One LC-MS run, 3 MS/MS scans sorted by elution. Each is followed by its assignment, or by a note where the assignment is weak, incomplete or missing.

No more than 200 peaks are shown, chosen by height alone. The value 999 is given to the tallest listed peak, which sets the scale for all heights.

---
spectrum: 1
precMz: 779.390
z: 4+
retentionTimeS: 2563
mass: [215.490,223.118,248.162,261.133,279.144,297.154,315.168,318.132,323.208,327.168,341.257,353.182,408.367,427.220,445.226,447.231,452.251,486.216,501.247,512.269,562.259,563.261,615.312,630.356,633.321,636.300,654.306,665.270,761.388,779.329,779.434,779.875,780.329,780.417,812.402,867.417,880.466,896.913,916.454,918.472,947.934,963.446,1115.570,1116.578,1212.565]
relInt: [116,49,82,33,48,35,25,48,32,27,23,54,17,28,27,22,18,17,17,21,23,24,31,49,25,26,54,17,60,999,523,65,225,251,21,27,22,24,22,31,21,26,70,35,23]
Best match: KVIMSAPPKDDTPIYVM(+15.99)GINHHQYDTK (60%); or something unlisted (40%)
Neutral mass: 3113.531 Da
What each peak is: 248.162 y2, 323.208 int(PPK), 341.257 b3, 353.182 int(SAPP), 427.220 int(DTPI), 630.356 b6, 633.321 b12-H2O++, 636.300 y5-H2O, 654.306 y5, 916.454 y15++, 1212.565 y10

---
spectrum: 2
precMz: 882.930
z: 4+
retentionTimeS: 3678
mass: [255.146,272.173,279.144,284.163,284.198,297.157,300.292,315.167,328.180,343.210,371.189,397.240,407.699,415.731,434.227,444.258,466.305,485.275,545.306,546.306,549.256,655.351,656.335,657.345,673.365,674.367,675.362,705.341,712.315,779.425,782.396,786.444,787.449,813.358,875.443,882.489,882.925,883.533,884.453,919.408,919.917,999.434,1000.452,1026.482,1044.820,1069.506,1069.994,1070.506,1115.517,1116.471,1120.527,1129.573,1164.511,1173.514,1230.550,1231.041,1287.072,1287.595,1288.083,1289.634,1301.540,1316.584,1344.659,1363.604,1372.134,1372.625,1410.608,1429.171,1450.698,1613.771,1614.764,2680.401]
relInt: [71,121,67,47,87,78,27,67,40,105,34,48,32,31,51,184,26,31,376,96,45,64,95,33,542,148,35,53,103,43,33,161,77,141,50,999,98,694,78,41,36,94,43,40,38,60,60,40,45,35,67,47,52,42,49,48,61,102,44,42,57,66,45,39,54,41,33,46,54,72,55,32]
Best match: AVLNSIQEEHDVEDAHKYYSADDLLQTTAPR (90%)
Elemental formula: C152H234N42O55
Calculated monoisotopic mass: 3527.6805 Da
Organism: Plasmodium falciparum
Neutral mass: 3527.691 Da
What each peak is: 255.146 y2-NH3, 272.173 y2, 284.198 b3, 297.157 int(LNS-H2O), 315.167 int(LNS), 328.180 y6-H2O++, 343.210 y3, 444.258 y4, 485.275 b5, 545.306 y5, 546.306 y5 13C, 655.351 y6-H2O, 656.335 y6-NH3, 673.365 y6, 674.367 y6 13C, 786.444 y7, 787.449 y7 13C, 882.925 prec++++, 1363.604 b24-NH3++, 1372.134 b24++, 1372.625 b24++ 13C, 1613.771 y14, 1614.764 y14 13C

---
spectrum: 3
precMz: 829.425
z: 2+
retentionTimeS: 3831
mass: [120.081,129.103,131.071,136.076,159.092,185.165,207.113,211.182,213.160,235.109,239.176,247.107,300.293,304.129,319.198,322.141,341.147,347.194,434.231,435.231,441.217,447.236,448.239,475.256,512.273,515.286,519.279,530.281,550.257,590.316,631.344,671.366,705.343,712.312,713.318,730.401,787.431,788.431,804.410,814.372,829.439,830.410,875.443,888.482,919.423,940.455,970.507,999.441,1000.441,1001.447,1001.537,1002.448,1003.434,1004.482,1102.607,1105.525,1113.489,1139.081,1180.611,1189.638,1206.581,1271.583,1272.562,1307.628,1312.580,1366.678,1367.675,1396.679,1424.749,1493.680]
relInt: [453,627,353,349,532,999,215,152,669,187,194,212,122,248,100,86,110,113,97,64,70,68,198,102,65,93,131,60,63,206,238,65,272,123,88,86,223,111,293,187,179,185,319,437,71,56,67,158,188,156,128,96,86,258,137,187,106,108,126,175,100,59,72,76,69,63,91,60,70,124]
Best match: FSSFSTLTGVGVEQAK (99%)
Elemental formula: C74H116N18O25
Calculated monoisotopic mass: 1656.8359 Da
Organism: Plasmodium falciparum
Neutral mass: 1656.835 Da
What each peak is: 120.081 imm. F, 129.103 y1-H2O, 207.113 a2, 235.109 b2, 304.129 b3-H2O, 322.141 b3, 475.256 y4, 631.344 y6, 730.401 y7, 787.431 y8, 788.431 y8 13C, 888.482 y9, 1102.607 y11, 1189.638 y12

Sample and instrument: This sample is of Plasmodium falciparum 3D7 origin. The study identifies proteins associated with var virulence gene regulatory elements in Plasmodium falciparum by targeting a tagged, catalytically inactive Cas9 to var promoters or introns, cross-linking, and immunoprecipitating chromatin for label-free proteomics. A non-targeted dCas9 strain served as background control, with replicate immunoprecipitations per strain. Proteins were digested with trypsin. Fragmentation: HCD; instrument: Q Exactive HF-X.